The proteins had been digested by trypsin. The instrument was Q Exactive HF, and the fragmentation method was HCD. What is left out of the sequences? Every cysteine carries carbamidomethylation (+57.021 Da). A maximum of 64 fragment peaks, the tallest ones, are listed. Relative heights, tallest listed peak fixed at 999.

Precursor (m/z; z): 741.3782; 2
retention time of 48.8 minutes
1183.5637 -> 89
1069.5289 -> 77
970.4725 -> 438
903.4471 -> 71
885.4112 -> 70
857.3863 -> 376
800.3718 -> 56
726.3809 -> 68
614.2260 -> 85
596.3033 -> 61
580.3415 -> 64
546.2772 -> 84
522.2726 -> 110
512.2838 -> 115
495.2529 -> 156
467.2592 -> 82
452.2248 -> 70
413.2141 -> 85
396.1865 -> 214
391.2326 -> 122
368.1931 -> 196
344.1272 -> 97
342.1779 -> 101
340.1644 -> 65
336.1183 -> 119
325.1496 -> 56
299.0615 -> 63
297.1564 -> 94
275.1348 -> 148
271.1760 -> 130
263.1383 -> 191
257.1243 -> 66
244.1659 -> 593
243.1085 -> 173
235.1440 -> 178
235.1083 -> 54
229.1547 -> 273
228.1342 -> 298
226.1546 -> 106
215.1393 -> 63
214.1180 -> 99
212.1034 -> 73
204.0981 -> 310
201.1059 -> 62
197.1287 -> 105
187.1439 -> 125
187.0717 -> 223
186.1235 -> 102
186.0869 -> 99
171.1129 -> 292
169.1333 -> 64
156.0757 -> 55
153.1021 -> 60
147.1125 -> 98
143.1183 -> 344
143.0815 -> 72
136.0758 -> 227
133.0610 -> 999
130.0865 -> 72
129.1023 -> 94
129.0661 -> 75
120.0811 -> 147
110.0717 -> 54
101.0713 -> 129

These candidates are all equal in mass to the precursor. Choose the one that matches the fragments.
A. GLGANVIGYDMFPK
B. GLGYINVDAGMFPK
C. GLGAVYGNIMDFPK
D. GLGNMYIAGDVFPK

The answer is GLGANVIGYDMFPK, option A. Matched fragment ions of the b and y series: 13 for A, 8 for B, 6 for C and 6 for D.

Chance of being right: 99%
Identified fragments: 147.11 = y1, 244.17 = y2, 391.23 = y3, 522.27 = y4, 800.37 = y6, 857.39 = y7, 970.47 = y8, 1069.53 = y9, 1183.56 = y10, 171.11 = b2, 228.13 = b3, 413.21 = b5, 512.28 = b6, 129.10 = y1-18, 130.09 = y1-17, 226.15 = y2-18, 153.10 = b2-18, 396.19 = b5-17, 495.25 = b6-17, 143.12 = a2, 101.07 = internal-GA-28, 129.07 = internal-GA, 186.09 = internal-AN, 186.12 = internal-NV-28, 214.12 = internal-NV, 243.11 = internal-GAN, 336.12 = internal-GYD, 342.18 = internal-GANV, 120.08 = immonium F, 136.08 = immonium Y